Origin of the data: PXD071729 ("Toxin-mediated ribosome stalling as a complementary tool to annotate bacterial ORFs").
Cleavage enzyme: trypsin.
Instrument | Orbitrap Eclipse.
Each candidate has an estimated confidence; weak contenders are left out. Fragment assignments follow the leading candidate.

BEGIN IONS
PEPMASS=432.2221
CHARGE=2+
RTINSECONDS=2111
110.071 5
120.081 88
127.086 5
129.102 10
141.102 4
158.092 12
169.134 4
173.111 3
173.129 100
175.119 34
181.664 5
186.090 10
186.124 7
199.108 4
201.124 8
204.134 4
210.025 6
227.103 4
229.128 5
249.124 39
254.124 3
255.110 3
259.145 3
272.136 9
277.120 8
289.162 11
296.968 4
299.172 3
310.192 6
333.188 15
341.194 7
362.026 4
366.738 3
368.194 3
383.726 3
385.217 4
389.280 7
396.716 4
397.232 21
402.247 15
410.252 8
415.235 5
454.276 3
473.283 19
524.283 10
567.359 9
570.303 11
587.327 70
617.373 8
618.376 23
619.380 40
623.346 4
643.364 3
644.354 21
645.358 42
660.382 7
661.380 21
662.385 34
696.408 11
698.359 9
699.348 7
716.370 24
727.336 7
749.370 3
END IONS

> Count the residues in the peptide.
7 residues in total.

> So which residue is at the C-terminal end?
R = arginine.

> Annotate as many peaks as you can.
175.119 is y_1 +R | 289.162 is y_2 +N | 402.247 is y_3 +I | 473.283 is y_4 +A | 587.327 is y_5 +N | 716.370 is y_6 +E | 277.120 is b_2 +FE | 158.092 is y_1-NH3 | 272.136 is y_2-NH3 | 385.217 is y_3-NH3 | 570.303 is y_5-NH3 | 698.359 is y_6-H2O | 699.348 is y_6-NH3 | 249.124 is a_2 | 299.172 is internal NAI | 120.081 is imm F

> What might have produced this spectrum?
FENAINR (prob. 0.99)

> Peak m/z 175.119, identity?
m/z 175.119, ion y_1, the last residue (R), charge 1+.

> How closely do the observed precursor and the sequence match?
Calculated m/z 432.2221 implies an error of -0.1 ppm.